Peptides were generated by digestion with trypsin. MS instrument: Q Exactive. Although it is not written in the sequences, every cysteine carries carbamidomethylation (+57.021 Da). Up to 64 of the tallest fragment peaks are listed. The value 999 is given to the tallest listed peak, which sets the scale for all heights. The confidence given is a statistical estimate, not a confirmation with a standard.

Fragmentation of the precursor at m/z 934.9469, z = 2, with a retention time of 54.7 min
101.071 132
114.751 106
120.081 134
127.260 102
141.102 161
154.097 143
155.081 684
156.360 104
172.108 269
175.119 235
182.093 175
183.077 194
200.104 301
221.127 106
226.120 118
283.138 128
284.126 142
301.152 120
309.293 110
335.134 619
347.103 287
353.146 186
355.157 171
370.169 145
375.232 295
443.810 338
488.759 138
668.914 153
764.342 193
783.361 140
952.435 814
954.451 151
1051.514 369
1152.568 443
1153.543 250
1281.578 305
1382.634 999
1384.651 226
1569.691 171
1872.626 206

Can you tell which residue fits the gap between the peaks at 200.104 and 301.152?
The separation is 101.048, consistent with threonine (T) at residue mass 101.048.

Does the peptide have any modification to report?
Yes. To be listed: deamidation on Q14.

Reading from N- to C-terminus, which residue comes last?
R, arginine.

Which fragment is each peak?
y1 (175.119); y3 (375.232); y8 (952.435); y9 (1051.514); y10 (1152.568); y11 (1281.578); y12 (1382.634); b2 (200.104); b3 (301.152); b2-H2O (182.093); b2-NH3 (183.077); b3-H2O (283.138); b3-NH3 (284.126); b4-H2O (370.169); a1 (101.071); a2 (172.108)

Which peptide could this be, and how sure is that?
QATSVTETVSTMEQ[+0.9840]ISR 90%

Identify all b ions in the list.
b2 and b3.

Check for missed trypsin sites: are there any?
Count: 0.

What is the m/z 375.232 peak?
The peak at m/z 375.232 is assigned to y3, which represents the last 3 residues (ISR), charge 1+.

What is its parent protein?
Methyl-accepting chemotaxis protein (FUT82_12410, A0AAE6IUZ8, Treponema phagedenis), residues 456 to 472.